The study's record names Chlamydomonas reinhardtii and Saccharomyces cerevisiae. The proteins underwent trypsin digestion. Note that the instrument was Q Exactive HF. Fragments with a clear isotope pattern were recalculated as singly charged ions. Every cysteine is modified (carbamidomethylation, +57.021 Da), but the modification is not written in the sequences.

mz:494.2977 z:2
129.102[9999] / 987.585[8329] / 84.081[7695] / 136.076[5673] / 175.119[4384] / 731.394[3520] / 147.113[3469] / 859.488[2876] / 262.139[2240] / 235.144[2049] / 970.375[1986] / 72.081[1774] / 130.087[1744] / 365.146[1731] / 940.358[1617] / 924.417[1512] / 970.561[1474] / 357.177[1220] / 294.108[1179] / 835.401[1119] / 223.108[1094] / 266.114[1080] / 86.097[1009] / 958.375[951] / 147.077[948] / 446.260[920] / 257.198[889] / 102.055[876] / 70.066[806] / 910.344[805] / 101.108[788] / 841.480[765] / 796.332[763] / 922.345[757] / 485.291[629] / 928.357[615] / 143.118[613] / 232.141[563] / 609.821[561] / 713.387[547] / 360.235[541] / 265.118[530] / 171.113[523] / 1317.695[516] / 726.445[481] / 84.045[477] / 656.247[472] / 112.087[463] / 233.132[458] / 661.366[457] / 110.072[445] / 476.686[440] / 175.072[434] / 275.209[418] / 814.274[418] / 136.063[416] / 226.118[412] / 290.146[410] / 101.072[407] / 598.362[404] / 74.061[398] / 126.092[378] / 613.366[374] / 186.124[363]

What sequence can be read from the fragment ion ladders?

Neutral mass 986.581 Da (precursor m/z 494.2977, 2+).

y series from the C-terminal end, starting value H2O + H+ (19.018):
y1 147.113: +128.095 = K
y2 262.139: +115.026 = D
y4 446.260: +184.121 = possibly A + L/I (order not shown)
y 731.394: +285.134 = possibly E + R, or V + W (order not shown)
y 859.488: +128.094 = K
Step from the last y ion to MH+: 128.10 = K

b ions in order from the N-terminus, measured from a proton (1.007):
b2 257.198: +256.191 = possibly K + K
b 613.366: +356.168 = an unread stretch
b 726.445: +113.079 = L/I
b 841.480: +115.035 = D
What remains between the final b ion and the whole peptide (MH+, less water)? 128.10 = K

Given the precursor mass, the b ion at 613.366 and the y ion at 446.260 break bonds that are 71.03 apart: A

Together the steps give KK[285.134]ALDK, with each open stretch written as its mass. L is written for L/I.

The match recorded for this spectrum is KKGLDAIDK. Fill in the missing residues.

The gap of 285.134 is GLD, calculated 285.132.
The peptide's calculated mass is 986.576 Da.

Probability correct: 99%
Ion assignments: imm K-NH3 84.081, imm L/I 86.097, a1 101.108, y1-H2O 129.102, y1-NH3 130.087, y1 147.113, b2 257.198, y2 262.139, internal-GLDA 357.177, y4 446.260, prec-H2O(2+) 485.291, b6 613.366, y7-H2O 713.387, b7 726.445, y7 731.394, b8 841.480, y8 859.488, prec 987.585